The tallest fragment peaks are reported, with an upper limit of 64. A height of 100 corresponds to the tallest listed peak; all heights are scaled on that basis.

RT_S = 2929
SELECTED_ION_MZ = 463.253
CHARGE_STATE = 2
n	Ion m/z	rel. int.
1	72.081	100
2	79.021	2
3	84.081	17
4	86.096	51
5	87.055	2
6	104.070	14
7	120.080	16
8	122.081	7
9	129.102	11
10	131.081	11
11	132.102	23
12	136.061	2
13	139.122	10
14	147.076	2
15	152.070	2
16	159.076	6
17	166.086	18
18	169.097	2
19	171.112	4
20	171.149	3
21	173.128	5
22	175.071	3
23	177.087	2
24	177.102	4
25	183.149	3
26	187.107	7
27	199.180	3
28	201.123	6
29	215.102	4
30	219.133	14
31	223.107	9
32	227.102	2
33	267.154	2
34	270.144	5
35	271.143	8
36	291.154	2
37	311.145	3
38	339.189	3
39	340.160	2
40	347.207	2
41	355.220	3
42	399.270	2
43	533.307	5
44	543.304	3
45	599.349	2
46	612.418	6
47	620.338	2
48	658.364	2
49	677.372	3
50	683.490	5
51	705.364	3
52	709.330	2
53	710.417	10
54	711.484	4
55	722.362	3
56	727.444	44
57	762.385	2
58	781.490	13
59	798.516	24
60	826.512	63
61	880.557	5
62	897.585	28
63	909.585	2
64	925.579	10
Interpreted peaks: imm. V = 72.081 | imm. K-NH3 = 84.081 | imm. L/I = 86.096 | imm. F = 120.080 | y1 = 132.102 | y2-H2O = 201.123 | y2 = 219.133 | b5^2 = 267.154 | b3 = 347.207 | b5 = 533.307 | b6 = 620.338
Best candidate: KAFSVSSSL [probable, 95%]
Modified residues: none | Monoisotopic mass: 924.4916 Da | Intensity explained: 37% | Bonds covered: 5 of 8 | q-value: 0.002 | Observed mass: 924.491 Da

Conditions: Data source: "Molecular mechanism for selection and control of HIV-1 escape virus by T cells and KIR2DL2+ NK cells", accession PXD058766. The study's record names Homo sapiens and Human immunodeficiency virus 1. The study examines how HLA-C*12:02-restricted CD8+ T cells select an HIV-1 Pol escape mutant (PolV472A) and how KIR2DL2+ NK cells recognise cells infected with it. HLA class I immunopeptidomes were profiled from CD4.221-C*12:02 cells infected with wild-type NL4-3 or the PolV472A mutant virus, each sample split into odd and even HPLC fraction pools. Conditions of this sample: strain: CD4.221-C*12:02; material: B lymphoblastoid cells; treatment: HIV-1 NL4-3 infection; genotype: virus wild type; time: 3 days post infection; extract: HLA class I peptides (W6/32 immunoprecipitation); fraction: even fraction pool. Digestion enzyme: none used. The spectra were recorded on Q Exactive HF.